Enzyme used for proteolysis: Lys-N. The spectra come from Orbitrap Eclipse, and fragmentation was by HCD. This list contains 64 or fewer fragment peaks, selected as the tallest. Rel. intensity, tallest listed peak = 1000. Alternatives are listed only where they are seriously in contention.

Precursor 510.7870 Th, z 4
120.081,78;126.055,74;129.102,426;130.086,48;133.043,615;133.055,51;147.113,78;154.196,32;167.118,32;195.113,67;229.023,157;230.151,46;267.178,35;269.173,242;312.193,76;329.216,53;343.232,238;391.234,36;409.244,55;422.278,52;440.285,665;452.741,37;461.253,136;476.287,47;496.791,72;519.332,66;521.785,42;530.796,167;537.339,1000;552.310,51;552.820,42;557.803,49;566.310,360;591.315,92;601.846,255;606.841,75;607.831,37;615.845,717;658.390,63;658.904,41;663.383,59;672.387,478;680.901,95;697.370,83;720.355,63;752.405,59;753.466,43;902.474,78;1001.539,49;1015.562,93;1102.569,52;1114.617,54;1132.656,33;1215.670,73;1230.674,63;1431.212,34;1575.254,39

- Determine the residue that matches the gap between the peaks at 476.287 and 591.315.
  The spacing comes out at 115.028. That corresponds to aspartate (D), residue mass 115.027.

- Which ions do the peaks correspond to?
  537.34 y5+, 615.85 b11++, 440.29 y4+, 133.04 Imm-C(cam), 672.39 b12++, 129.10 y1-H2O+, 566.31 b10++, 269.17 y5++, 343.23 y3+, 530.80 b9++, 591.32 b5+, 697.37 y6+, 120.08 Imm-F, 147.11 y1+, 312.19 b3-NH3+, 606.84 b11-H2O++, 195.11 PP internal, 1230.67 b11+, 720.36 b6+, 752.41 b13++, 663.38 b12-H2O++, 329.22 b3+, 422.28 y4-H2O+, 557.80 b10-NH3++, 130.09 y1-NH3+, 476.29 b4+, 230.15 b2+, 521.79 b9-H2O++, 452.74 b8++, 391.23 PPPV internal, 167.12 PP-CO internal

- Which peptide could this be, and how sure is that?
  #1 KTVFDEAIRAVLC[Carbamidomethyl]PPPVK - almost certain, 99%

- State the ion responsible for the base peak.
  The peak at m/z 537.339 belongs to y5+, i.e. the last 5 residues (PPPVK), charge 1+.

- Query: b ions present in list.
  b2, b3, b4, b5, b6, b8, b9, b10, b11, b12 and b13.